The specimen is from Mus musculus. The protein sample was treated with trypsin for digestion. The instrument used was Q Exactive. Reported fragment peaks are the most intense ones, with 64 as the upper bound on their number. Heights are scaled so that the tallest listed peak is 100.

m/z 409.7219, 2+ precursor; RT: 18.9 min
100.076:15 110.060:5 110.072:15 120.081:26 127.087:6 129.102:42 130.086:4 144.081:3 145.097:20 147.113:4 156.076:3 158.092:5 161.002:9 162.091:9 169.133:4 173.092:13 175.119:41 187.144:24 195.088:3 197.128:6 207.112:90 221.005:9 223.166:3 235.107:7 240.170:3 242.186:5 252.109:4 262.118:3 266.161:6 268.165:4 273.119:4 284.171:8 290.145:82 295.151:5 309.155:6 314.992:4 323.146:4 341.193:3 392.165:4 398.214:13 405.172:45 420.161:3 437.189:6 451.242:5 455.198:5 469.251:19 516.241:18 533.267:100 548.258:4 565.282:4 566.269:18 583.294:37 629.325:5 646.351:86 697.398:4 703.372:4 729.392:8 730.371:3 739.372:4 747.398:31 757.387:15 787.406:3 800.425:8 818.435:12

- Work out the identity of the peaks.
  175.119,y(1)
290.145,y(2)
405.172,y(3)
533.267,y(4)
646.351,y(5)
747.398,y(6)
173.092,b(2)
158.092,y(1)-NH3
273.119,y(2)-NH3
516.241,y(4)-NH3
629.325,y(5)-NH3
729.392,y(6)-H2O
730.371,y(6)-NH3
268.165,b(3)-H2O
145.097,a(2)
818.435,parent
242.186,int LK

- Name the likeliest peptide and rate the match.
  ATLKDDR [very strong, 99%]

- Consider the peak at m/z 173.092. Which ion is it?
  Ion b(2) is the peak at m/z 173.092: the first 2 residues (AT), charge 1+.

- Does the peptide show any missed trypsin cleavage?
  Missed cleavage count: 1; located after K4.